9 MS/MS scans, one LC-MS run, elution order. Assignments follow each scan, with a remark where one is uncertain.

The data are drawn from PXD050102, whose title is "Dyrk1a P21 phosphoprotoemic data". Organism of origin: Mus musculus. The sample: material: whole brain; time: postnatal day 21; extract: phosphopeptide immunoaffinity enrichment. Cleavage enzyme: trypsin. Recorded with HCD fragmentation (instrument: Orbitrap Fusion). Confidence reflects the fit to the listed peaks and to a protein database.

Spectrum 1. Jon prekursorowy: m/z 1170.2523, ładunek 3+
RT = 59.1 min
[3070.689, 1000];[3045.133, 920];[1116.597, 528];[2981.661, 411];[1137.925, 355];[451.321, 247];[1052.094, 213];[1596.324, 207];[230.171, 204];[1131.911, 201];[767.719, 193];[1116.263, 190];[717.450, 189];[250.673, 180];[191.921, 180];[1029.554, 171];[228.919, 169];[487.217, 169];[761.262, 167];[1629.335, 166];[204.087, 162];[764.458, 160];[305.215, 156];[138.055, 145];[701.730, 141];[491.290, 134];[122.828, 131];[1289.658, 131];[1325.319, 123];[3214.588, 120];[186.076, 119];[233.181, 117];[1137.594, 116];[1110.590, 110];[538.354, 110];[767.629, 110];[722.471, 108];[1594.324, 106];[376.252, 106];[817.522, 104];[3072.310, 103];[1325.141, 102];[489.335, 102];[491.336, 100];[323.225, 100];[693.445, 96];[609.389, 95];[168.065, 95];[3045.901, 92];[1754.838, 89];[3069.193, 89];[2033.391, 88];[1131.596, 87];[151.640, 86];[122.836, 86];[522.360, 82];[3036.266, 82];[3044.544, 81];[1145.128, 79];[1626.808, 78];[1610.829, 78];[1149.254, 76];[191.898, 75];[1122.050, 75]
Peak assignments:
451.321 y1
522.360 y2
764.458 y4
376.252 b1
489.335 b2
717.450 b4
693.445 b7(2+)
1029.554 b13-H3PO4(2+)
1137.594 p-H3PO4(3+)
305.215 cleaved tag
1137.925 p-H3PO4(3+) 13C
Top candidate: [+304.2071]-ALVEVHK[+304.2071]SEES[+79.9663]EEPM[+15.9949]ETDQNAK[+304.2071], probability 0.45; or [+304.2071]-ALVEVHK[+304.2071]S[+79.9663]EESEEPM[+15.9949]ETDQNAK[+304.2071], probability 0.40
Too few site-determining ions to place the modification firmly.

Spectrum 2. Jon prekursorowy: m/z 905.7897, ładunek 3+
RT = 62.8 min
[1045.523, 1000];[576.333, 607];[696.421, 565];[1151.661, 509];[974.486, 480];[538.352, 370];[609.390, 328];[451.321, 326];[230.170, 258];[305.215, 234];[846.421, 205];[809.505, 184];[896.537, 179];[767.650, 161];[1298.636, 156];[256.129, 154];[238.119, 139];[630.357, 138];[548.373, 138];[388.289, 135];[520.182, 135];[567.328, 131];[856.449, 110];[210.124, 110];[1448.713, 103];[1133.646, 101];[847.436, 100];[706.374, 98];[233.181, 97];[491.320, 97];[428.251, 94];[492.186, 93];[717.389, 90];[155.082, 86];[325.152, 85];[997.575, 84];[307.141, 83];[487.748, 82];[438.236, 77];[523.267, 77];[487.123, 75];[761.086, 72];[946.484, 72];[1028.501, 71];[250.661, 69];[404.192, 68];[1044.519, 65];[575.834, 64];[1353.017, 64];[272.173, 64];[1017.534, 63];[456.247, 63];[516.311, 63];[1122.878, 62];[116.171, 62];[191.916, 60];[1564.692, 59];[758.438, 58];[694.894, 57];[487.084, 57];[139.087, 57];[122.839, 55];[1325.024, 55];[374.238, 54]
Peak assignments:
451.321 y1
538.352 y2
609.390 y3
696.421 y4
809.505 y5
896.537 y6
1151.661 y9
576.333 y9(2+)
516.311 b2
630.357 b3
717.389 b4
846.421 b5
974.486 b6
1045.523 b7
1564.692 b12
1133.646 y9-H2O
567.328 y9-H2O(2+)
694.894 y12-H3PO4(2+)
1028.501 b7-NH3
1298.636 b10-H3PO4
1017.534 a7
155.082 internal PG
238.119 internal APS-H2O
256.129 internal APS
456.247 internal PGTSL
520.182 internal PSS[+79.9663]PA
305.215 cleaved tag
Top candidate: [+304.2071]-PNNSEQAPSS[+79.9663]PAPGTSLSASK[+304.2071], probability 0.80; or [+304.2071]-PNNSEQAPS[+79.9663]SPAPGTSLSASK[+304.2071], probability 0.15
Too few site-determining ions to place the modification firmly.

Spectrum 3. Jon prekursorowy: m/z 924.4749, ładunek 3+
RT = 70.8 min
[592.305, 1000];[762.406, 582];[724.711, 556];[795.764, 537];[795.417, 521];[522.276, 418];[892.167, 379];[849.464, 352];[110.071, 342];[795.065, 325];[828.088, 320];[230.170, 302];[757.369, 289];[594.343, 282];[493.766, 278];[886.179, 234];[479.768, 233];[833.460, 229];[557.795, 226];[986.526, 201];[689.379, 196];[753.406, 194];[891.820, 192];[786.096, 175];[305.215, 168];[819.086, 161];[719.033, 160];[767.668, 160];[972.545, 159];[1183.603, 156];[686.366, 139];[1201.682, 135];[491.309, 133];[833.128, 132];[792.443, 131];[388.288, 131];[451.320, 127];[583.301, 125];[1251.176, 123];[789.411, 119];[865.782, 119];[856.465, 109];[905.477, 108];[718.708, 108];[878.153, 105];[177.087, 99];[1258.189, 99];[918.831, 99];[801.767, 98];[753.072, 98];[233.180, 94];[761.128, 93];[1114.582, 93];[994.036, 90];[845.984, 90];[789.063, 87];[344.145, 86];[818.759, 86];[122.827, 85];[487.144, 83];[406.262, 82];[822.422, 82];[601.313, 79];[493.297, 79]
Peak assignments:
177.087 y2
406.262 b1
493.297 b2
594.343 b3
792.443 b5
849.464 b6
986.526 b7
493.766 b7(2+)
522.276 b8(2+)
1114.582 b9
557.795 b9(2+)
592.305 b10-H3PO4(2+)
891.820 p-H3PO4(3+)
344.145 internal DDL
110.071 immonium H
305.215 cleaved tag
Top candidate: [+304.2071]-TSTPTGHGAS[+79.9663]PTK[+304.2071]QDDLVISA, probability 0.90
Precursor mass error: -0.2 ppm

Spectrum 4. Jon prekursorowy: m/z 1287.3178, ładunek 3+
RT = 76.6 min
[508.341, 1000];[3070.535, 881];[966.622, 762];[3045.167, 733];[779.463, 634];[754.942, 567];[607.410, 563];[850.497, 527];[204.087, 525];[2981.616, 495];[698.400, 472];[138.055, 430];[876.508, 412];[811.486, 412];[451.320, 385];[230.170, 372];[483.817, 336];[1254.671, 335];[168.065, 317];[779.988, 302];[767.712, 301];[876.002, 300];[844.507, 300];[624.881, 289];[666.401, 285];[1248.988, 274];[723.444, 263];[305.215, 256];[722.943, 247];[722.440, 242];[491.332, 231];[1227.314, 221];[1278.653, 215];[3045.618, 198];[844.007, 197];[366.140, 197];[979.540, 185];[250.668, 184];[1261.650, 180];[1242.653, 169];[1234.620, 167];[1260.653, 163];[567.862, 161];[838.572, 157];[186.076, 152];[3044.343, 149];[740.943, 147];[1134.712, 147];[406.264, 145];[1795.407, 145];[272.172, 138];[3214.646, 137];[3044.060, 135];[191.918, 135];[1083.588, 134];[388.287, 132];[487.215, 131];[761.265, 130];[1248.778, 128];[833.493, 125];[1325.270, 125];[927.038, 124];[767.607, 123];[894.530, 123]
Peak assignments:
451.320 y1
508.341 y2
607.410 y3
722.440 y4
779.463 y5
850.497 y6
979.540 y7
406.264 b1
838.572 b2
966.622 b3
483.817 b3(2+)
1134.712 b5
567.862 b5(2+)
624.881 b6(2+)
698.400 b7(2+)
754.942 b8(2+)
811.486 b9(2+)
876.002 b10(2+)
1083.588 b14(2+)
1278.653 y10-H3PO4
305.215 cleaved tag
723.444 y4 13C
876.508 b10(2+) 13C
Top candidate: [+304.2071]-TK[+304.2071]QPANM[+15.9949]ILETGQESETTS[+79.9663]EEAGDVGK[+304.2071] selected as M+1, probability 0.65; or [+304.2071]-TK[+304.2071]QPANM[+15.9949]ILETGQESETT[+79.9663]SEEAGDVGK[+304.2071] selected as M+1, probability 0.25
Too few site-determining ions to place the modification firmly.

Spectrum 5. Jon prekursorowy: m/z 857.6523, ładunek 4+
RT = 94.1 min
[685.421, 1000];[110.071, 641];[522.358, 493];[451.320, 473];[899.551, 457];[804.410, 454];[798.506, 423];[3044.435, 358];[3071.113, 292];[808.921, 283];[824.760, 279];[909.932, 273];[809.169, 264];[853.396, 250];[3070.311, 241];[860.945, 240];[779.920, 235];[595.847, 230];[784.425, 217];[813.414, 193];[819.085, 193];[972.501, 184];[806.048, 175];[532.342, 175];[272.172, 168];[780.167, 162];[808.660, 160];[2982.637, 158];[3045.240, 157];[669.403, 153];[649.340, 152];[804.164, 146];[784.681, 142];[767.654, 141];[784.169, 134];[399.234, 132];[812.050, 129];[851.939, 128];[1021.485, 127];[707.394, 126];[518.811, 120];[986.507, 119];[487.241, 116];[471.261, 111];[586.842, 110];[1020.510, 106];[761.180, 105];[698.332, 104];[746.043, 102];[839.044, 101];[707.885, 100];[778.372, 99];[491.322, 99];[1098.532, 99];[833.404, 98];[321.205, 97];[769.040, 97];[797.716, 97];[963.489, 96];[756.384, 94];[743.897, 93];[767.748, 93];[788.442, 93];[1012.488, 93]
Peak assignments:
451.320 y1
522.358 y2
685.421 y3
798.506 y4
899.551 y5
518.811 y6(2+)
595.847 y8(2+)
756.384 y11(2+)
698.332 b9(2+)
586.842 y8-H2O(2+)
707.394 y11-H3PO4(2+)
804.410 y12-NH3(2+)
649.340 b9-H3PO4(2+)
909.932 b14-H3PO4(2+)
853.396 p-NH3(4+)
110.071 immonium H
Top candidate: [+304.2071]-TS[+79.9663]SESIYSRPGS[+79.9663]SIPGS[+79.9663]PGHTIYAK[+304.2071], probability 0.30; or [+304.2071]-TSS[+79.9663]ESIYSRPGS[+79.9663]SIPGS[+79.9663]PGHTIYAK[+304.2071], probability 0.20; or [+304.2071]-T[+79.9663]SSESIYSRPGSS[+79.9663]IPGS[+79.9663]PGHTIYAK[+304.2071], probability 0.15; or [+304.2071]-T[+79.9663]SSESIYSRPGS[+79.9663]SIPGS[+79.9663]PGHTIYAK[+304.2071], probability 0.10
Too few site-determining ions to place the modification firmly.

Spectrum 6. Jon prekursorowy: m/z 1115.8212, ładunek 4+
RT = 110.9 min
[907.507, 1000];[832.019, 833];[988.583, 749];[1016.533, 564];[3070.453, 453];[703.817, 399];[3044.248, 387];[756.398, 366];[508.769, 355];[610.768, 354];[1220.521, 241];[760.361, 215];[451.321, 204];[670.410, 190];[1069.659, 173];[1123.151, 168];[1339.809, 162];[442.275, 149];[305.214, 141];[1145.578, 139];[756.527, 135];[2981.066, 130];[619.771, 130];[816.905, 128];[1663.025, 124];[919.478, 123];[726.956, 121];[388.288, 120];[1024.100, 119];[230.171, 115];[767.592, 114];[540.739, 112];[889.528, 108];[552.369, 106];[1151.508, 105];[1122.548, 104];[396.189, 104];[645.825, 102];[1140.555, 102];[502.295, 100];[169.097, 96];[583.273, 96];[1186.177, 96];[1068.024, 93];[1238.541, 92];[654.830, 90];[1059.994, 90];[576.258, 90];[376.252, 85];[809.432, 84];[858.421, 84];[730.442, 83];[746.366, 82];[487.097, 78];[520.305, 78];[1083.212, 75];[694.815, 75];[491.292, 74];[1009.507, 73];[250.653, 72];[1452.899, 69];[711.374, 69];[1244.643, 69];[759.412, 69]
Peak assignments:
451.321 y1
552.369 y2
907.507 y5
1339.809 y6
670.410 y6(2+)
1452.899 y7
726.956 y7(2+)
1663.025 y9
832.019 y9(2+)
889.528 y10(2+)
988.583 y12(2+)
1024.100 y13(2+)
1123.151 y15(2+)
442.275 b1
540.739 b7(2+)
1151.508 b8
576.258 b8(2+)
1186.177 y17-H2O(2+)
756.398 b5-H3PO4
1220.521 b9-H3PO4
610.768 b9-H3PO4(2+)
694.815 b11-H3PO4(2+)
858.421 b14-H3PO4(2+)
169.097 internal PA
583.273 internal PTAPTD
756.527 internal PILK[+304.2071]
305.214 cleaved tag
Top candidate: [+304.2071]-HSGTS[+79.9663]PQ[+0.9840]AS[+79.9663]PALLTEEGSPTAPTDPILK[+304.2071]PEETK[+304.2071], probability 0.90
Precursor mass error: +6.4 ppm

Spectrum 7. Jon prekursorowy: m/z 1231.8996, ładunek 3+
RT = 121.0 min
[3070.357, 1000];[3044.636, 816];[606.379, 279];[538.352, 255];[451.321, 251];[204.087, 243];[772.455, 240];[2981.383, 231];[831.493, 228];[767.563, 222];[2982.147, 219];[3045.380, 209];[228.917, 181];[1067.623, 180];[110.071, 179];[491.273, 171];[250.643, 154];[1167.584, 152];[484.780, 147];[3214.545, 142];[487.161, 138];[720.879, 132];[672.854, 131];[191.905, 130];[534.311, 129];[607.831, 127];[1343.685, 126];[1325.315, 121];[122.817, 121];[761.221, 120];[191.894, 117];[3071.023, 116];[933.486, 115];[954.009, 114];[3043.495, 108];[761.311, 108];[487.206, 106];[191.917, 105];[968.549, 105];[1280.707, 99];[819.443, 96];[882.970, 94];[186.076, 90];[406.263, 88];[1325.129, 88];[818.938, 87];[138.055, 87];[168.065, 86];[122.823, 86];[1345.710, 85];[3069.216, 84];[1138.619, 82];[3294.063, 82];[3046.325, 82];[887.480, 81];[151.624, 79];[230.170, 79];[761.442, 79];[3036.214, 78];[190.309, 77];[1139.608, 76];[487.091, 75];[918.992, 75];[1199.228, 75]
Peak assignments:
451.321 y1
538.352 y2
772.455 y4
887.480 y5
406.263 b1
606.379 b3
831.493 b5
968.549 b6
484.780 b6(2+)
1067.623 b7
534.311 b7(2+)
607.831 b8(2+)
1343.685 b9
720.879 b10(2+)
818.938 b12(2+)
882.970 b14(2+)
954.009 b16(2+)
1199.228 p-H3PO4(3+)
110.071 immonium H
819.443 b12(2+) 13C
Top candidate: [+304.2071]-TSLPQHVM[+15.9949]EPPVGAAAAGTS[+79.9663]GS[+79.9663]S[+79.9663]LDSFSK[+304.2071], probability 0.35; or [+304.2071]-TSLPQHVM[+15.9949]EPPVGAAAAGT[+79.9663]S[+79.9663]GS[+79.9663]SLDSFSK[+304.2071], probability 0.20; or [+304.2071]-TSLPQHVM[+15.9949]EPPVGAAAAGT[+79.9663]S[+79.9663]GSS[+79.9663]LDSFSK[+304.2071], probability 0.20; or [+304.2071]-TSLPQHVM[+15.9949]EPPVGAAAAGT[+79.9663]SGS[+79.9663]S[+79.9663]LDSFSK[+304.2071], probability 0.20
Too few site-determining ions to place the modification firmly.

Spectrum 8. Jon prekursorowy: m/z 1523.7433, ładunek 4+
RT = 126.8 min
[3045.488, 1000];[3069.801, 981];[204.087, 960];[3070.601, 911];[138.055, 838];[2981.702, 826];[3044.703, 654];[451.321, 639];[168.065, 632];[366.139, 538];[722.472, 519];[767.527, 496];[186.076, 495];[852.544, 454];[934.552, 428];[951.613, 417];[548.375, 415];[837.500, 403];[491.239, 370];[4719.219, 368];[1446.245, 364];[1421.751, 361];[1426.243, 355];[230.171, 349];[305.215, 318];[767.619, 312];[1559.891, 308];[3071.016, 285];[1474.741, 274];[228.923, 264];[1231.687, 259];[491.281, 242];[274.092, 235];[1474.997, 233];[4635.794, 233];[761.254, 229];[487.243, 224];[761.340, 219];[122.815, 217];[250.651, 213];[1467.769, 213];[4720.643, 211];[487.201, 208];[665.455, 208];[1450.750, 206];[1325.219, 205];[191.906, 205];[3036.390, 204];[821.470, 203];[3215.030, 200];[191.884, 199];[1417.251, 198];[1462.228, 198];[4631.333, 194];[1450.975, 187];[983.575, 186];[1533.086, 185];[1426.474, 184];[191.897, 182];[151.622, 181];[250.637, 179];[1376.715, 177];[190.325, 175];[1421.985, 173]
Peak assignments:
451.321 y1
665.455 y3
722.472 y4
837.500 y5
852.544 b2
951.613 b3
1559.891 b9
1231.687 b14(2+)
1474.741 b18(2+)
305.215 cleaved tag
Top candidate: [+304.2071]-K[+304.2071]DVPLGPEDPK[+304.2071]EEDGS[+79.9663]FDYS[+79.9663]DEDNK[+304.2071]PLQGS[+79.9663]QTS[+79.9663]LDGTIK[+304.2071], probability 0.20; or [+304.2071]-K[+304.2071]DVPLGPEDPK[+304.2071]EEDGS[+79.9663]FDYSDEDNK[+304.2071]PLQGS[+79.9663]QT[+79.9663]S[+79.9663]LDGTIK[+304.2071], probability 0.15; or [+304.2071]-K[+304.2071]DVPLGPEDPK[+304.2071]EEDGS[+79.9663]FDYS[+79.9663]DEDNK[+304.2071]PLQGSQT[+79.9663]S[+79.9663]LDGTIK[+304.2071], probability 0.10; or [+304.2071]-K[+304.2071]DVPLGPEDPK[+304.2071]EEDGS[+79.9663]FDYS[+79.9663]DEDNK[+304.2071]PLQGS[+79.9663]QT[+79.9663]SLDGTIK[+304.2071], probability 0.10
Too few site-determining ions to place the modification firmly.

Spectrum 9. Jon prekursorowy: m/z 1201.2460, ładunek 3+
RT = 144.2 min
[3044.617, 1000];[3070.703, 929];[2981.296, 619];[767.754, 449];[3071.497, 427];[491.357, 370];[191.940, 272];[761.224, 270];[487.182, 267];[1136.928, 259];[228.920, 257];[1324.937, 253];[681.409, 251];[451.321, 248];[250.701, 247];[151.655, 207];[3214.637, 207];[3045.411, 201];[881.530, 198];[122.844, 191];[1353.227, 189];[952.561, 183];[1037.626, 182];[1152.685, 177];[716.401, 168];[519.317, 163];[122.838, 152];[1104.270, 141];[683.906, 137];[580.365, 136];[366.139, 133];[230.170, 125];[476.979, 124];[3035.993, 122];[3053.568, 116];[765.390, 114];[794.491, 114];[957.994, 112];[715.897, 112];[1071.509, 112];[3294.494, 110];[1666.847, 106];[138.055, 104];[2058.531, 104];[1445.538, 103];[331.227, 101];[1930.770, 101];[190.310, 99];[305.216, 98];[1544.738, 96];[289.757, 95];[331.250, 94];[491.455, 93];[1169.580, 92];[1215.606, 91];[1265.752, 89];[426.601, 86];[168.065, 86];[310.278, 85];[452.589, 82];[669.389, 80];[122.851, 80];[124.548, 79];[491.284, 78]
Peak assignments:
451.321 y1
580.365 y2
681.409 y3
794.491 y4
881.530 y5
952.561 y6
1152.685 y8
1265.752 y9
1037.626 b5-H3PO4
519.317 b5-H3PO4(2+)
1215.606 b6-NH3
305.216 cleaved tag
Top candidate: [+304.2071]-SSK[+304.2071]GS[+79.9663]PTGS[+79.9663]S[+79.9663]PNNASELSLASLTEK[+304.2071], probability 0.25; or [+304.2071]-SSK[+304.2071]GS[+79.9663]PT[+79.9663]GSS[+79.9663]PNNASELSLASLTEK[+304.2071], probability 0.15; or [+304.2071]-SSK[+304.2071]GS[+79.9663]PTGSS[+79.9663]PNNAS[+79.9663]ELSLASLTEK[+304.2071], probability 0.15; or [+304.2071]-S[+79.9663]SK[+304.2071]GSPTGS[+79.9663]S[+79.9663]PNNASELSLASLTEK[+304.2071], probability 0.05
Too few site-determining ions to place the modification firmly.